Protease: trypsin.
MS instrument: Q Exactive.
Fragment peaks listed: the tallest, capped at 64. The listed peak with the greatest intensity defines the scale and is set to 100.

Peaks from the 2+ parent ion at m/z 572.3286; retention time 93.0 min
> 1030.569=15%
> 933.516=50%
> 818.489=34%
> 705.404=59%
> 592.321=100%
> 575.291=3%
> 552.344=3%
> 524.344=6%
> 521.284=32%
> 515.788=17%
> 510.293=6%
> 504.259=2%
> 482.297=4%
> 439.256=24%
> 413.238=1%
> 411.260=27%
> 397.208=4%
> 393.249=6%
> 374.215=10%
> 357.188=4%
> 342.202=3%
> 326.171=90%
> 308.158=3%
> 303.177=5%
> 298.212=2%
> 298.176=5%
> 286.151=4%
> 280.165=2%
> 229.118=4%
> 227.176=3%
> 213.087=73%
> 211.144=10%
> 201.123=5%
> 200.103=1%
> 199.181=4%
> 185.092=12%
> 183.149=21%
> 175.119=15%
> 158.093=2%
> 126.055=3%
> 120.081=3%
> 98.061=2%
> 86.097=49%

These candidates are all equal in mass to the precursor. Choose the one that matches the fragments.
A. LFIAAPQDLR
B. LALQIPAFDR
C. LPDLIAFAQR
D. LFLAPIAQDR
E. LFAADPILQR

The answer is C, LPDLIAFAQR. Compare the matched b and y ions: 3 for A, 4 for B, 14 for C, 3 for D and 4 for E.

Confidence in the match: 99%
Explained peaks:
| m/z | ion |
|---|---|
| 175.119 | y1 +R |
| 303.177 | y2 +Q |
| 374.215 | y3 +A |
| 521.284 | y4 +F |
| 592.321 | y5 +A |
| 705.404 | y6 +I |
| 818.489 | y7 +L |
| 933.516 | y8 +D |
| 1030.569 | y9 +P |
| 515.788 | y9^2 |
| 211.144 | b2 +LP |
| 326.171 | b3 +D |
| 439.256 | b4 +L |
| 552.344 | b5 +I |
| 158.093 | y1-NH3 |
| 286.151 | y2-NH3 |
| 357.188 | y3-NH3 |
| 504.259 | y4-NH3 |
| 575.291 | y5-NH3 |
| 308.158 | b3-H2O |
| 183.149 | a2 |
| 298.176 | a3 |
| 411.260 | a4 |
| 524.344 | a5 |
| 185.092 | internal PD-CO |
| 199.181 | internal LI-CO |
| 200.103 | internal AQ |
| 201.123 | internal DL-CO |
| 213.087 | internal PD |
| 227.176 | internal LI |
| 229.118 | internal DL |
| 298.212 | internal LIA |
| 342.202 | internal DLI |
| 413.238 | internal DLIA |
| 510.293 | internal PDLIA |
| 86.097 | L/I immonium |
| 120.081 | F immonium |